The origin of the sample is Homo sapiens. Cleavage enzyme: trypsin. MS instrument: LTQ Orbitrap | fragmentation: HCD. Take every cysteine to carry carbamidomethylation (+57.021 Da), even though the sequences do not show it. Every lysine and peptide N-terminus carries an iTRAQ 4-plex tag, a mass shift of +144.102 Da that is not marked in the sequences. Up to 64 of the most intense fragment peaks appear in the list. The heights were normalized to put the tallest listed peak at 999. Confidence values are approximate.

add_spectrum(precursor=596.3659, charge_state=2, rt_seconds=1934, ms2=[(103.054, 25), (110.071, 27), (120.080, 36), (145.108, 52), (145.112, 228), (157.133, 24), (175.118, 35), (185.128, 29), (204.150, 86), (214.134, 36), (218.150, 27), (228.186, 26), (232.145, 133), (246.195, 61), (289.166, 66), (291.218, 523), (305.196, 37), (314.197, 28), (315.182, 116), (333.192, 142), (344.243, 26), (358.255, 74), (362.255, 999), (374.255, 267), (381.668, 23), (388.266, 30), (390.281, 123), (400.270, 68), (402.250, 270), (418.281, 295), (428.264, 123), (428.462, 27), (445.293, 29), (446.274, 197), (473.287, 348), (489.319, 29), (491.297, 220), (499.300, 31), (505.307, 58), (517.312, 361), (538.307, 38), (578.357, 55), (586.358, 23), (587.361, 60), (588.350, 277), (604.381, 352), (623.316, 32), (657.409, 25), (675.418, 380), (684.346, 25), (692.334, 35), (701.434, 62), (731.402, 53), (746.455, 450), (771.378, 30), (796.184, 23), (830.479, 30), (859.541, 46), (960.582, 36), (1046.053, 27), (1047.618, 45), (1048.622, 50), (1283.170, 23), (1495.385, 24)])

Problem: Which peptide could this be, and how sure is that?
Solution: STIAALEAK
Chance of being right: 99%
Close rivals: none

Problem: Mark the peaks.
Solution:
291.218 y1
362.255 y2
491.297 y3
604.381 y4
675.418 y5
746.455 y6
859.541 y7
960.582 y8
232.145 b1
333.192 b2
446.274 b3
517.312 b4
588.350 b5
701.434 b6
830.479 b7
344.243 y2-H2O
473.287 y3-H2O
657.409 y5-H2O
315.182 b2-H2O
428.264 b3-H2O
499.300 b4-H2O
204.150 a1
305.196 a2
418.281 a3
489.319 a4
587.361 precursor-H2O++
157.133 int. IA-CO
185.128 int. IA